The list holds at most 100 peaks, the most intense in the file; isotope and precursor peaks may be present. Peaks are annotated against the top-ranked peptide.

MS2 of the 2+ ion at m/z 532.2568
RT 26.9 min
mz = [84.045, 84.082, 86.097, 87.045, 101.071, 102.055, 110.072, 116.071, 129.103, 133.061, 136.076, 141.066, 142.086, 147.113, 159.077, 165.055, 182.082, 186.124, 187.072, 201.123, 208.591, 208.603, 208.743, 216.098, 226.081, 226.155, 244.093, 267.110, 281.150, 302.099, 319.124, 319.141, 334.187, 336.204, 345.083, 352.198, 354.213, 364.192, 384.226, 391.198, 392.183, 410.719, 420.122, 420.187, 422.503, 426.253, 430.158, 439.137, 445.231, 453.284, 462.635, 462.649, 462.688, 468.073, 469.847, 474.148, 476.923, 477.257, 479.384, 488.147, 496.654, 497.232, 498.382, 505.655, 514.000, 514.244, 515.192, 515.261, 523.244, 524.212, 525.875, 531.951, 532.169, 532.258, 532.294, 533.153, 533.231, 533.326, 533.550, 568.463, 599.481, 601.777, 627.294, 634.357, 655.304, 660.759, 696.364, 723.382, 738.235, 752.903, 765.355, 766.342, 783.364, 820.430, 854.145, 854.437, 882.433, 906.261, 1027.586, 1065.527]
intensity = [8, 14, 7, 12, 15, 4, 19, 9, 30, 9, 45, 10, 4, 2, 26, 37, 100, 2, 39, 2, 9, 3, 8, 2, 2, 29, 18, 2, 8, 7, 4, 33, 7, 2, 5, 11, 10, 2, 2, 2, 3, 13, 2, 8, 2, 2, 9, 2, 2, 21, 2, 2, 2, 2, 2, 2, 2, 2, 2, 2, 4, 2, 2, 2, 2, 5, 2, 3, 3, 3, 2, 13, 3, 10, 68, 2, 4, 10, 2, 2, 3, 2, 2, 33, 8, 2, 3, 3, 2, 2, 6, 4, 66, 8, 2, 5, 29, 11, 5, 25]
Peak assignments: 182.082 y1 +Y, 281.150 y2 +V, 634.357 y5 +PKQ, 187.072 b2 +GE, 302.099 b3 +D, 430.158 b4 +Q, 655.304 b6 +PK, 783.364 b7 +Q, 392.183 b7(2+), 882.433 b8 +V, 391.198 y3-18, 765.355 b7-18, 766.342 b7-17, 159.077 a2, 854.437 a8, 532.258 precursor(2+), 216.098 int. DQ-28, 226.155 int. PK, 244.093 int. DQ, 354.213 int. QPK, 453.284 int. PKQV, 84.045 imm E-18, 84.082 imm K-17, 101.071 imm Q, 102.055 imm E, 136.076 imm Y
Match: GEDQPKQVY
Posterior probability: 99%
Mods: none | Error: +0.8 ppm | Share of listed intensity explained: 52% | Measured neutral mass: 1062.499 Da | Order not fixed by the main ion series: G1-E2, P5-K6

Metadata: The specimen is from Homo sapiens. Experimental condition: material: lung tumor tissue; clinical group: non-small cell lung carcinoma; extract: MHC class I immunoprecipitation (W6/32), eluted peptides. Protease digestion: not performed. Which instrument? orbitrap.